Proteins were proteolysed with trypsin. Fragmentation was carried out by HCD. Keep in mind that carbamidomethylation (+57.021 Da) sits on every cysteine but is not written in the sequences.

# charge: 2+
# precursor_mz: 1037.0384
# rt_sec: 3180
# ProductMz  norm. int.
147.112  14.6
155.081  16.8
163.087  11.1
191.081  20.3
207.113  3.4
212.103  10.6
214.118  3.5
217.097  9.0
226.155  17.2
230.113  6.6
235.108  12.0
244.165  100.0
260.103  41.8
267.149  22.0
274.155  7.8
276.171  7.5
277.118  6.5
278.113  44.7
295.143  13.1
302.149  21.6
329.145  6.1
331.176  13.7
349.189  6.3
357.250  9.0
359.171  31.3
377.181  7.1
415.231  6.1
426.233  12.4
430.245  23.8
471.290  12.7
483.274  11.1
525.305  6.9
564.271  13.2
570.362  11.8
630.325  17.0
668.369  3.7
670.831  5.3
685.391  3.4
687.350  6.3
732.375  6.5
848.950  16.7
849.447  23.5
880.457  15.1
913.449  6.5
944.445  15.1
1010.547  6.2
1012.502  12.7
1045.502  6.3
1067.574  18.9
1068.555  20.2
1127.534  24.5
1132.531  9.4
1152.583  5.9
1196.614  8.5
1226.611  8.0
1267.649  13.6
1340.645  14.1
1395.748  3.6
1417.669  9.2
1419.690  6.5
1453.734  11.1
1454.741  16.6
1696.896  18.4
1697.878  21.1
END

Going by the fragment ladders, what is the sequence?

Taking the precursor at m/z 1037.0384 with its charge of 2+, we get a neutral mass of 2072.062 Da.

y series read C-terminus first; origin at water plus a proton (19.018):
y1 147.112: +128.094 = K
y2 244.165: +97.053 = P
y3 357.250: +113.085 = L/I
y4 471.290: +114.040 = N
y5 570.362: +99.072 = V
y6 685.391: +115.029 = D
y 1010.547: +325.156 = residues left unassigned
y 1067.574: +57.027 = G
y 1196.614: +129.040 = E
y 1267.649: +71.035 = A
y 1395.748: +128.099 = K
y 1696.896: +301.148 = residues left unassigned
MH+ exceeds the last y ion by 376.17, corresponding to residues left unassigned

b series | from N-terminus | start H+ (1.007):
b1 191.081: +190.074 = F with the terminal +43.01
b2 278.113: +87.032 = S
b3 377.181: +99.068 = V

So far the sequence reads (carb)-FSV<301.148>KAEG<325.156>DVNLPK, with masses in place of the unread parts. I and L are not distinguished.

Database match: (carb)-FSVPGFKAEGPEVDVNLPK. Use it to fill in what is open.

301.148: PGF, 301.143 by calculation
325.156: PEV, 325.164 by calculation
Calculated mass 2072.058 Da; observed 2072.062 Da.

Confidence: firm, 99%
Peak labels: [(147.11, "y1"), (155.08, "int. PG"), (163.09, "a1"), (191.08, "b1"), (214.12, "int. VN"), (226.16, "y2-H2O"), (244.17, "y2"), (260.10, "b2-H2O"), (276.17, "int. FK"), (278.11, "b2"), (302.15, "int. PGF"), (329.15, "int. DVN"), (349.19, "a3"), (357.25, "y3"), (359.17, "b3-H2O"), (377.18, "b3"), (430.25, "int. PGFK"), (471.29, "y4"), (570.36, "y5"), (630.33, "int. PGFKAE"), (668.37, "y6-NH3"), (685.39, "y6"), (848.95, "y16 2+"), (849.45, "y16 2+ 13C"), (1010.55, "y9"), (1045.50, "b10-H2O"), (1067.57, "y10"), (1196.61, "y11"), (1267.65, "y12"), (1395.75, "y13"), (1696.90, "y16")]